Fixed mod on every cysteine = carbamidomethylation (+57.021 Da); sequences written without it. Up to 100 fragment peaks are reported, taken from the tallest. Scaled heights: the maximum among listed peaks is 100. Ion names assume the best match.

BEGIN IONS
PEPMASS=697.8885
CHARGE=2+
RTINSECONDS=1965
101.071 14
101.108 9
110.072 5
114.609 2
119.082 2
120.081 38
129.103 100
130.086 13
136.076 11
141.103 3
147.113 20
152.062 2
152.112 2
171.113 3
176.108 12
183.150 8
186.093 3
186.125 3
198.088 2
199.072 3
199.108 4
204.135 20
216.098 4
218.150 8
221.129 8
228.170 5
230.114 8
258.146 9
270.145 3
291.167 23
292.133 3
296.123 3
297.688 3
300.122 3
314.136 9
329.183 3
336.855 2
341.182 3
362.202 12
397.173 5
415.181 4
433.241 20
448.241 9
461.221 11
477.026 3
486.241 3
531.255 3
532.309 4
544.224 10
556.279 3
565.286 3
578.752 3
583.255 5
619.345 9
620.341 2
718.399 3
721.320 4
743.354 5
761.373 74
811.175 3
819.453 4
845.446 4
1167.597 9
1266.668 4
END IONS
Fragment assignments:
147.113,y1
204.135,y2
291.167,y3
362.202,y4
433.241,y5
532.309,y6
619.345,y7
718.399,y8
819.453,y9
1167.597,y13
1266.668,y14
228.170,b2
129.103,y1-H2O
130.086,y1-NH3
186.125,y2-H2O
845.446,b9-H2O
101.108,a1
198.088,ASG-H2O internal
216.098,ASG internal
230.114,AAS internal
258.146,SVA internal
329.183,SVAA internal
120.081,Imm-F
Hits: {"KVGSGFTVSVAASGK": "99%"}
Intensity explained: 55% | Observed mass: 1393.762 Da | Stretches of unproven order: G3-F6

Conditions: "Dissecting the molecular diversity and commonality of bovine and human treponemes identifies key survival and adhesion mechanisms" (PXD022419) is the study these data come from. Conditions of this sample: material: cell pellet. Enzyme: trypsin. Spectra were acquired on Q Exactive.